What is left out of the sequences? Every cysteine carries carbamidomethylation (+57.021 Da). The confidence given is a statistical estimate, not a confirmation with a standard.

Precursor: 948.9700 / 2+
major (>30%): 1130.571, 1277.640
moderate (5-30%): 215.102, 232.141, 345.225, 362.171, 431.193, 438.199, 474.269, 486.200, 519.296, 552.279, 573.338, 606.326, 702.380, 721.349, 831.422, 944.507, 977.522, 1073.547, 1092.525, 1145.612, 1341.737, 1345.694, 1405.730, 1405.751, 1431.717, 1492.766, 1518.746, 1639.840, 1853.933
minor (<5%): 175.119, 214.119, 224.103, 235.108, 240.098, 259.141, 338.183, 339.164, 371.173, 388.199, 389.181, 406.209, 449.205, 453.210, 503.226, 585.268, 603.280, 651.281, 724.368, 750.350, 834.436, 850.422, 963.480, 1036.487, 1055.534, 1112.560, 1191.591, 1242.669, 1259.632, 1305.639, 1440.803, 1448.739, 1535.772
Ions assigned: y1 +R at 175.119 | y2 +G at 232.141 | y3 +L at 345.225 | y4 +E at 474.269 | y5 +V at 573.338 | y6 +E at 702.380 | y7 +E at 831.422 | y8 +I at 944.507 | y9 +E at 1073.547 | y10 +G at 1130.571 | y11 +F at 1277.640 | y12 +K[Carbamyl] at 1448.739 | y13 +S at 1535.772 | b2 +VD at 215.102 | b3 +F at 362.171 | b4 +S at 449.205 | y9-H2O at 1055.534 | y10-H2O at 1112.560 | y11-H2O at 1259.632 | y12-NH3 at 1431.717 | y13-NH3 at 1518.746 | b4-H2O at 431.193 | b5-NH3 at 603.280 | b6-NH3 at 750.350 | int(FS) at 235.108 | int(SK[Carbamyl]) at 259.141 | int(FSK[Carbamyl]-H2O) at 388.199 | int(FSK[Carbamyl]) at 406.209
Best match: VDFSK[Carbamyl]FGEIEEVELGR
Match probability: 0.90
PTMs: carbamylation on K5
Theoretical neutral mass: 1895.9265 Da
Share of listed intensity explained: 67%
Backbone bonds with an ion: 14 of 15
Neutral mass: 1895.925 Da

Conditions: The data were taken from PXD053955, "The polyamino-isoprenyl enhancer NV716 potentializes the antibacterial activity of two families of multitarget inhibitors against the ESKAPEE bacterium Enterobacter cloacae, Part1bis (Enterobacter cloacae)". Species: Enterobacter cloacae. Conditions of this sample: strain: ATCC 23355; material: cell lysate; extract: streptavidin enrichment of click-labelled proteins. enzyme=trypsin. Spectrometer: Q Exactive Plus. The peak lists were processed by MaxQuant, which moves fragments of known charge to their 1+ m/z.